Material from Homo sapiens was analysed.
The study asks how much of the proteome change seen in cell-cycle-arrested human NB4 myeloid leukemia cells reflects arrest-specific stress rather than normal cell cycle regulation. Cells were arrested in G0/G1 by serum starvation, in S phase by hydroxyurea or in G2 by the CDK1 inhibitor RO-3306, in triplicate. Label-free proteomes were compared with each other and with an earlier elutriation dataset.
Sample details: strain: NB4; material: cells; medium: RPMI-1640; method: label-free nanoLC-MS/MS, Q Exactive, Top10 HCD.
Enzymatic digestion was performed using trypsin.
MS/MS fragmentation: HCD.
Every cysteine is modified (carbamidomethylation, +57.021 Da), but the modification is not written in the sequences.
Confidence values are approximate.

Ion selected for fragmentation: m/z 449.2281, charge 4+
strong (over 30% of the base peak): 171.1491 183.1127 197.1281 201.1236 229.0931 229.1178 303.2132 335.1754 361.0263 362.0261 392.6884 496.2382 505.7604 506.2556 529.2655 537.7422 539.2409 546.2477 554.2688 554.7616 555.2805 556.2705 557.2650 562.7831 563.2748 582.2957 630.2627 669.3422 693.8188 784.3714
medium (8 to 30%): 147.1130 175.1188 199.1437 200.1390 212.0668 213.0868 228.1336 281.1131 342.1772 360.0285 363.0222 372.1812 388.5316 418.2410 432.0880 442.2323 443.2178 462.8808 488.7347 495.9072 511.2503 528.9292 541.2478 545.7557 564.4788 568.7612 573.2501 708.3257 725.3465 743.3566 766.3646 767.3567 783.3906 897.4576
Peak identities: 147.1130 -> y1 +K, 303.2132 -> y2 +R, 418.2410 -> y3 +D, 669.3422 -> y5 +NH, 335.1754 -> y5++, 784.3714 -> y6 +N(deam), 392.6884 -> y6++, 506.2556 -> y8++ +NL, 563.2748 -> y9++ +N, 229.1178 -> b2 +VE, 442.2323 -> b4 +VN, 556.2705 -> b5 +N, 783.3906 -> b7 +LN, 897.4576 -> b8 +N, 554.2688 -> y9-H2O++, 554.7616 -> y9-NH3++, 725.3465 -> y12-NH3++, 539.2409 -> b5-NH3, 766.3646 -> b7-NH3, 201.1236 -> a2, 200.1390 -> NL-CO internal, 228.1336 -> NL internal, 229.0931 -> NN internal, 342.1772 -> NNL internal
Top hit: VEVNNLNNLN(deam)NHDRK (prob. 98%)
Theoretical neutral mass: 1792.8816 Da
Backbone bonds with an ion: 11 of 14
Species: Homo sapiens
Residues whose order the peaks leave open: V1-E2, V3-N4, N11-H12